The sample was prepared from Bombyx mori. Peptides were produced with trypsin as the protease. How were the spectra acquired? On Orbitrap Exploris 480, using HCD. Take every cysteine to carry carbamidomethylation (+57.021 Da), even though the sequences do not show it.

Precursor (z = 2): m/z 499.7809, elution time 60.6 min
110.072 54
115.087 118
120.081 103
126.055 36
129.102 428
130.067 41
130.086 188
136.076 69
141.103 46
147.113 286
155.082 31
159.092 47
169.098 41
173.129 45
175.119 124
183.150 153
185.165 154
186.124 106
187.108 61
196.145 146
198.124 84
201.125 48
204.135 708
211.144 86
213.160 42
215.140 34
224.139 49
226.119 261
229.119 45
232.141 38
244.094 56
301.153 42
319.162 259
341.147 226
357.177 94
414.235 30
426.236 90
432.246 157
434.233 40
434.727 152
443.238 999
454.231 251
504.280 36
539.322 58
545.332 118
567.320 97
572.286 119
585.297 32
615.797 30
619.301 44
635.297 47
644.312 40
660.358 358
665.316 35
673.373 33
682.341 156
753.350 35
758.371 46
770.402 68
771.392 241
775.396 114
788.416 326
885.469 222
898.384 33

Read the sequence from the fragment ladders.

With m/z 499.7809 and charge 2+, the precursor has a neutral mass of 997.547 Da.

The y ladder begins at 19.018 (water plus a proton) and is read from the C-terminus:
y1 147.113: +128.095 = K
y2 204.135: +57.022 = G
y3 319.162: +115.027 = D
y4 432.246: +113.084 = L/I
y5 545.332: +113.086 = L/I
y6 660.358: +115.026 = D
y7 788.416: +128.058 = Q
y8 885.469: +97.053 = P
Delta (MH+ - last y): 113.09 = L/I

b fragments, read from the N-terminus, starting with one proton (1.007):
b2 211.144: +210.137 = a gap (could be L/I + P, in either order)
b4 454.231: +243.087 = a gap (could be D + Q, or E + N, or G + W, in either order)
b5 567.320: +113.089 = L/I

The match is the peptide LPQDIIDGK. Its calculated mass is 997.544 Da. The steps do not tell L from I, so the letters chosen there are not shown by the ladders.

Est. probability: 99%
Fragment matches: {"y1-H2O": 129.102, "y1-NH3": 130.086, "y1": 147.113, "a2": 183.150, "y2-H2O": 186.124, "y2-NH3": 187.108, "int(PQ-CO)": 198.124, "int(DI-CO)": 201.125, "y2": 204.135, "b2": 211.144, "int(PQ)": 226.119, "int(DI)": 229.119, "int(QD)": 244.094, "y3-H2O": 301.153, "y3": 319.162, "int(PQD)": 341.147, "int(QDI)": 357.177, "y4-H2O": 414.235, "a4": 426.236, "y4": 432.246, "y8-H2O^2": 434.233, "y8-NH3^2": 434.727, "y8^2": 443.238, "b4": 454.231, "a5": 539.322, "y5": 545.332, "b5": 567.320, "y6": 660.358, "int(PQDIID)": 682.341, "y7-H2O": 770.402, "y7-NH3": 771.392, "y7": 788.416, "y8": 885.469}